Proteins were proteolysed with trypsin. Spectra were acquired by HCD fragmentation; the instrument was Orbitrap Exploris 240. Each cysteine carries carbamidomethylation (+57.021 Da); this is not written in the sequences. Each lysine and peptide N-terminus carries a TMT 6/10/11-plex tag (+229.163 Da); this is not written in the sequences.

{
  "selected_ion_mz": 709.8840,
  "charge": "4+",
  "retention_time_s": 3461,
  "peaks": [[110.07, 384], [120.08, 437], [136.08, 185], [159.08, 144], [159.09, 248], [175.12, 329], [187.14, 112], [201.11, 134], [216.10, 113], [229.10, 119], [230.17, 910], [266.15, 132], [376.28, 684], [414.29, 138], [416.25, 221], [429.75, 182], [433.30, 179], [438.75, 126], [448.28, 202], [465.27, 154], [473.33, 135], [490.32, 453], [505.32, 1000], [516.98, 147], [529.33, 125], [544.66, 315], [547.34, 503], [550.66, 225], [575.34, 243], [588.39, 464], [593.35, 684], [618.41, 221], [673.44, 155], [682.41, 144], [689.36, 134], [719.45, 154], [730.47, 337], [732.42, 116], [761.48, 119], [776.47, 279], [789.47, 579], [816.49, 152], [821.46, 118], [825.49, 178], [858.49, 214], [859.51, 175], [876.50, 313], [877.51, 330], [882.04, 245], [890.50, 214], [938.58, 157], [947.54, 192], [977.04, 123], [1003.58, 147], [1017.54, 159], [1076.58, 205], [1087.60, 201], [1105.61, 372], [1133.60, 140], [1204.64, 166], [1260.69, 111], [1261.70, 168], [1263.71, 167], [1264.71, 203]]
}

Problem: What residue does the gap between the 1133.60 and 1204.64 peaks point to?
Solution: A gap of 71.04 fits alanine (A), residue mass 71.04.

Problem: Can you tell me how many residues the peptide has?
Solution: Number of residues: 24.

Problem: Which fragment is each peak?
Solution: [(505.32, "y2+"), (230.17, "cleaved tag"), (376.28, "y1+"), (593.35, "b3+"), (789.47, "b5+"), (1105.61, "y8+"), (877.51, "y6+"), (876.50, "b6+"), (776.47, "y5+"), (575.34, "b3-H2O+"), (618.41, "y3+"), (858.49, "b6-H2O+"), (1076.58, "b8+"), (1087.60, "y8-H2O+"), (947.54, "b7+"), (136.08, "imm Y"), (859.51, "y6-H2O+"), (1204.64, "b10+"), (719.45, "y4+"), (1133.60, "b9+"), (761.48, "a5+"), (216.10, "internal GGT")]

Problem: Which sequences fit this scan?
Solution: YLSPVSAEGAQGGTIAPMTGTIEK - confident

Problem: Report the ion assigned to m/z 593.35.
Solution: m/z: 593.35 | Ion: b3+ | Description: the first 3 residues (YLS), charge 1+

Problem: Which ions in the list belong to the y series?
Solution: y1, y2, y3, y4, y5, y6 and y8.

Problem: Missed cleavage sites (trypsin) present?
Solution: Count: 0.